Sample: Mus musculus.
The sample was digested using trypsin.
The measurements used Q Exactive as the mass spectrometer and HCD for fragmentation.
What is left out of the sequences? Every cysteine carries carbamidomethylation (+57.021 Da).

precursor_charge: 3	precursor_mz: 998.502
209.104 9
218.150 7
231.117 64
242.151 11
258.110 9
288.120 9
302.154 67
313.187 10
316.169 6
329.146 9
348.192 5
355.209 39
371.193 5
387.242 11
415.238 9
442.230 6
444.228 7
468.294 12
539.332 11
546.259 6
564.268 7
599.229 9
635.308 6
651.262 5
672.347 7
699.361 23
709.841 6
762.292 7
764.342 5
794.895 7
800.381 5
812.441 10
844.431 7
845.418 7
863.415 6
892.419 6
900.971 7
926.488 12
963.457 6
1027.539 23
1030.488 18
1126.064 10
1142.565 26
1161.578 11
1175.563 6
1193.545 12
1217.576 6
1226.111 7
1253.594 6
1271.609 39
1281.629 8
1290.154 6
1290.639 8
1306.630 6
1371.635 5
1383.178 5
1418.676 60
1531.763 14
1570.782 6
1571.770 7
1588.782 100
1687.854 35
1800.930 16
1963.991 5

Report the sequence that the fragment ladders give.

The neutral mass is 2992.484 Da for the 3+ precursor at m/z 998.502.

y series, C-terminal residue first, counted from water plus a proton (19.018):
y2 218.150: +199.132 = a gap that may be A + K (this step gives no order)
y3 355.209: +137.059 = H
y4 468.294: +113.085 = L/I
y5 539.332: +71.038 = A
y6 699.361: +160.029 = C(+57.02)
y7 812.441: +113.080 = L/I
y8 926.488: +114.047 = N
y9 1027.539: +101.051 = T
y10 1142.565: +115.026 = D
y11 1271.609: +129.044 = E
y12 1418.676: +147.067 = F
y13 1531.763: +113.087 = L/I
y14 1588.782: +57.019 = G
y15 1687.854: +99.072 = V
y16 1800.930: +113.076 = L/I
y17 1963.991: +163.061 = Y
Last y ion to MH+: 1029.50 = a gap that this step does not resolve

b series, read from the N-terminus, starting from a proton (1.007):
b2 231.117: +230.110 = a gap that may be E + T, or M + V (this step gives no order)
b3 302.154: +71.037 = A
b4 415.238: +113.084 = L/I
b6 672.347: +257.109 = a gap that may be A + W, or E + Q (this step gives no order)
b(n) 1030.488: +358.141 = a gap that this step does not resolve
b(n) 1193.545: +163.057 = Y
b(n) 1306.630: +113.085 = L/I

Result: <gap 230.110>AL<gap 257.109><gap 358.141>YLVGLFEDTNLCALH<gap 199.132>, incomplete where a mass is shown. Any L could be I.

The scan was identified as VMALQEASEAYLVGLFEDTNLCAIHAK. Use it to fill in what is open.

VM accounts for the 230.110 gap (calc. 230.109).
QE accounts for the 257.109 gap (calc. 257.101).
ASEA accounts for the 358.141 gap (calc. 358.149).
AK accounts for the 199.132 gap (calc. 199.132).
Its calculated mass is 2992.467 Da, and the precursor gives 2992.484.

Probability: 0.99
Peak annotations: y14 (1588.782), b3 (302.154), b2 (231.117), y12 (1418.676), y11 (1271.609), y3 (355.209), y15 (1687.854), y10 (1142.565), y9 (1027.539), y6 (699.361), b10 (1030.488), y16 (1800.930), y13 (1531.763), b11 (1193.545), y4 (468.294), y8 (926.488), a4 (387.242), int. LQ (242.151), y21^2 (1161.578), y5 (539.332), int. ALQ (313.187), y20^2 (1126.064), y7 (812.441), int. HA (209.104), int. EAS (288.120), b4 (415.238), int. QE (258.110), int. QEA (329.146), y15^2 (844.431), y16^2 (900.971), y22^2 (1226.111), int. MALQ (444.228), y14^2 (794.895), b6 (672.347), y2 (218.150), y14-NH3 (1571.770), y14-H2O (1570.782), int. ALQE (442.230), y22-NH3^2 (1217.576), y12^2 (709.841), y11-H2O (1253.594), int. MAL (316.169), b12 (1306.630), int. AYL (348.192), y17 (1963.991), int. LQE (371.193)